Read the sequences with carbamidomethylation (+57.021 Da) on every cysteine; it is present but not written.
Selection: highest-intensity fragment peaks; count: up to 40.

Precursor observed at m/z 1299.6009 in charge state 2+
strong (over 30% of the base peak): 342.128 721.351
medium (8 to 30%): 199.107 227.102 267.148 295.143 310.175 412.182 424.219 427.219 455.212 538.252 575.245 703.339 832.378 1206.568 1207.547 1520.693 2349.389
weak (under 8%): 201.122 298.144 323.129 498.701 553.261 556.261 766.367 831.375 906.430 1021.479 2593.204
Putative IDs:
#1 FFPEDITVEWQWNGQPAENYK [probable]
PTMs: none | Chemical formula: C122H164N28O36 | Mass error: +0.4 ppm | Intensity explained: 75% | Bonds covered: 7 of 20 | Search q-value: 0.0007 | Stretches of unproven order: P3-E9, W10-N13, G14-Q15, P16-A17, Y20-K21
Fragment assignments: 199.107: internal PE-CO | 201.122: internal TV | 227.102: internal PE | 267.148: a2+ | 295.143: b2+ | 310.175: y2+ | 342.128: internal PED | 412.182: internal PAEN | 424.219: y3+ | 455.212: internal PEDI | 553.261: y4+ | 556.261: internal PEDIT | 575.245: internal PAENY | 703.339: y6-H2O+ | 721.351: y6+ | 906.430: y8+ | 1520.693: y12+

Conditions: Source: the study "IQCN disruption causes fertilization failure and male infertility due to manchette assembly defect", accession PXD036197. Sample: Mus musculus. The study examines how loss of the IQ-motif protein IQCN causes sperm head defects and fertilization failure. Calmodulin was immunoprecipitated from testes of wild-type and Iqcn knockout mice (two per group) and co-precipitated proteins were quantified label-free by LC-MS to find calmodulin-binding proteins altered by IQCN loss. Conditions of this sample: strain: C57BL/6J; material: testis; time: 8 weeks of age; extract: calmodulin immunoprecipitation eluate. Cleavage enzyme: trypsin. The instrument in this experiment was Q Exactive HF. Peaks come from MaxQuant's processed lists, in which most multiply charged fragments are given as 1+.